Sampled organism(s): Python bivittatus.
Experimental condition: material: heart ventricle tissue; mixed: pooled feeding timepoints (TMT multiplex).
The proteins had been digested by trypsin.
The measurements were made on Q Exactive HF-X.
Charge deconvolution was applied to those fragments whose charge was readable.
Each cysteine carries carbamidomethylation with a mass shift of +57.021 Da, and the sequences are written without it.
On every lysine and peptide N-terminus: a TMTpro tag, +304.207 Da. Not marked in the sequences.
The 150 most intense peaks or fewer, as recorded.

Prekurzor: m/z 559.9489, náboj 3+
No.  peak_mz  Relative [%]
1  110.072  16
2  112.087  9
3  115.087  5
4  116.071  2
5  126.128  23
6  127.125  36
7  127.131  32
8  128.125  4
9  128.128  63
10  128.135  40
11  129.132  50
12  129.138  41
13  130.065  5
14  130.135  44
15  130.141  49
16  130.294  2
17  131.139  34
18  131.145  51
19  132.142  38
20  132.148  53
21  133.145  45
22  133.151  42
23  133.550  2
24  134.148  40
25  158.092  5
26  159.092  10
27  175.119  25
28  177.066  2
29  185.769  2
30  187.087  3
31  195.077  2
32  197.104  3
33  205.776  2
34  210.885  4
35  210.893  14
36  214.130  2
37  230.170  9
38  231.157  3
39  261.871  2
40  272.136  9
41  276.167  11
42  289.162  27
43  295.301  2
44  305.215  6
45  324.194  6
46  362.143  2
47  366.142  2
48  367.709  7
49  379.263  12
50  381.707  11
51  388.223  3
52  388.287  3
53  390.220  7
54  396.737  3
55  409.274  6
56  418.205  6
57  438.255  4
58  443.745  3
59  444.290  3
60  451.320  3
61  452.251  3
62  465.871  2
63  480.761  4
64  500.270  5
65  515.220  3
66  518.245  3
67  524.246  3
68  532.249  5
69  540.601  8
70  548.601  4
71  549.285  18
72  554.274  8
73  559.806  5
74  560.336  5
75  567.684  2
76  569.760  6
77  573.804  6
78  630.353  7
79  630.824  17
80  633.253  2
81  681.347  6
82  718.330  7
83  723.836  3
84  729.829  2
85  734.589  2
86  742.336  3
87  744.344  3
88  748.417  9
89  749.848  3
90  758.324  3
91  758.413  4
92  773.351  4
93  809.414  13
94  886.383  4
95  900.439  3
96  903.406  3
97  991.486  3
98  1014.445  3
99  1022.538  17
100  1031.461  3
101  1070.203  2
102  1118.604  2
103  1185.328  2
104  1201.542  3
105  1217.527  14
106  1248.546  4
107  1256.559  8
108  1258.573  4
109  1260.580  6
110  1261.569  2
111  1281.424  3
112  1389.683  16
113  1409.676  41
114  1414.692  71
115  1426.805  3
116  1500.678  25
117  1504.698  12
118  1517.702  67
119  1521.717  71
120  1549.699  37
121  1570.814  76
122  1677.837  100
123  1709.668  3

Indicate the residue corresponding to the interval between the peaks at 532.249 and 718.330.
A residue mass of 186.079, that of tryptophan (W), matches the observed gap of 186.081.

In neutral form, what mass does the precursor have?
The expression (m/z − 1.00728) × 3 evaluates to 1676.825 Da.

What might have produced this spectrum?
- RGEQQGWNENR (99%)

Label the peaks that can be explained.
| m/z | ion |
|---|---|
| 1677.84 | parent |
| 128.13 | tag reporter |
| 132.15 | tag reporter |
| 131.15 | tag reporter |
| 129.13 | tag reporter |
| 130.14 | tag reporter |
| 133.15 | tag reporter |
| 130.14 | tag reporter |
| 133.15 | tag reporter |
| 129.14 | tag reporter |
| 134.15 | tag reporter |
| 128.14 | tag reporter |
| 132.14 | tag reporter |
| 127.13 | tag reporter |
| 131.14 | tag reporter |
| 127.13 | tag reporter |
| 289.16 | y(2) |
| 175.12 | y(1) |
| 126.13 | tag reporter |
| 630.82 | b(8)^2+ |
| 1389.68 | b(9) |
| 1217.53 | y(10) |
| 159.09 | imm. W |
| 112.09 | imm. R-NH3 |
| 272.14 | y(2)-NH3 |
| 554.27 | parent-NH3^3+ |
| 630.35 | b(3)-NH3 |
| 718.33 | y(5) |
| 324.19 | b(3)^2+ |
| 573.80 | b(7)^2+ |
| 305.22 | tag ion |
| 418.21 | y(3) |
| 532.25 | y(4) |
| 158.09 | y(1)-NH3 |
| 886.38 | y(7)-NH3 |
| 480.76 | b(6)^2+ |
| 758.41 | b(4)-NH3 |
| 128.13 | tag reporter |
| 1031.46 | y(8) |
| 388.22 | b(4)^2+ |
| 452.25 | b(5)^2+ |
| 1014.45 | y(8)-NH3 |
| 515.22 | y(4)-NH3 |
| 903.41 | y(7) |
| 758.32 | y(6)-NH3 |